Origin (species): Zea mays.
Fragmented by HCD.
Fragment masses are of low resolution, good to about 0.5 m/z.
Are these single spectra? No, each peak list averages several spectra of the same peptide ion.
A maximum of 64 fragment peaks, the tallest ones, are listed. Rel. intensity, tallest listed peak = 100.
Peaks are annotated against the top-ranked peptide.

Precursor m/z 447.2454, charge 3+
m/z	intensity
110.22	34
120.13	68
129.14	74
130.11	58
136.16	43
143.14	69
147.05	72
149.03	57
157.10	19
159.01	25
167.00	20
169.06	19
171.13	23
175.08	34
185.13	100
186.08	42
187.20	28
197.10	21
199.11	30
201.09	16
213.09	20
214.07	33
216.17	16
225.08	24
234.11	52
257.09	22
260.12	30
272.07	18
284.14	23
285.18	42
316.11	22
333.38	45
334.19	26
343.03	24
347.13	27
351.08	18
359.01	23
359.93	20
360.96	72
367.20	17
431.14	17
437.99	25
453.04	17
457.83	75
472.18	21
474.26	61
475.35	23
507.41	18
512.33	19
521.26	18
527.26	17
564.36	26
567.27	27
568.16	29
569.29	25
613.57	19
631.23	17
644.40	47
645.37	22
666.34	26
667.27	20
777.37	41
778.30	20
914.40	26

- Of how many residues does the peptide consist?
  Number of residues: 12.

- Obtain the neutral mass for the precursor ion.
  1338.714 Da, where the mass equals 3 times (m/z − 1.00728).

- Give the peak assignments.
  y1 at 147.05; y2 at 234.11; y3 at 347.13; y7 at 777.37; y8 at 914.40; y8^2 at 457.83; y9^2 at 507.41; y10^2 at 564.36; b2 at 213.09; y1-H2O at 129.14; y2-H2O at 216.17; a2 at 185.13; H immonium at 110.22; y7 iso1 at 778.30

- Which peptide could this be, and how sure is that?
  LVNVHSVEDLSK
Estimated confidence: 0.99